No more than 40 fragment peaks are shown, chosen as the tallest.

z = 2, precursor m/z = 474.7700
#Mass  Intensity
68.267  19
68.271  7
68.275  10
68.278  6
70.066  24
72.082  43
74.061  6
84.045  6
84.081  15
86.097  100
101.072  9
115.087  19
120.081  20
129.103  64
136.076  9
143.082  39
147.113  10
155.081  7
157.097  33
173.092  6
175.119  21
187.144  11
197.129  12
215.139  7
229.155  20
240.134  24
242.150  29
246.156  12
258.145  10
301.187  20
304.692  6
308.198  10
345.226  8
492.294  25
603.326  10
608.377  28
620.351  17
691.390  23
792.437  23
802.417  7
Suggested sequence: [Carbamyl]-LTAQFVAR
Assignment confidence: high, 90%
Chemical formula: C42H69N13O12
Theoretical neutral mass: 947.5189 Da
Precursor mass error: +6.9 ppm
Share of listed intensity explained: 63%
Bonds covered: 7 of 7
From protein: Splicing factor 3A subunit 1 (SF3A1, Q15459)
Protein's organism: Homo sapiens
Neutral mass: 947.525 Da
Order not fixed by the main ion series: none
Peak identities: {"72.082": "immonium V", "74.061": "immonium T", "84.045": "immonium Q-NH3", "86.097": "immonium L/I", "101.072": "immonium Q", "120.081": "immonium F", "129.103": "a1", "155.081": "TA-H2O internal", "157.097": "b1", "173.092": "TA internal", "175.119": "y1", "240.134": "b2-H2O", "246.156": "y2", "258.145": "b2", "301.187": "a3", "345.226": "y3", "492.294": "y4", "603.326": "y5-NH3", "620.351": "y5", "691.390": "y6", "792.437": "y7"}

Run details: The sample originates from Homo sapiens. Sample conditions: material: lung tissue; clinical group: lung squamous cell carcinoma tumor; method: label-free LC-MS/MS, Q Exactive, basic reversed-phase fractionation; fraction: bRPLC fraction 08. The protease here was trypsin. Fragmented by HCD.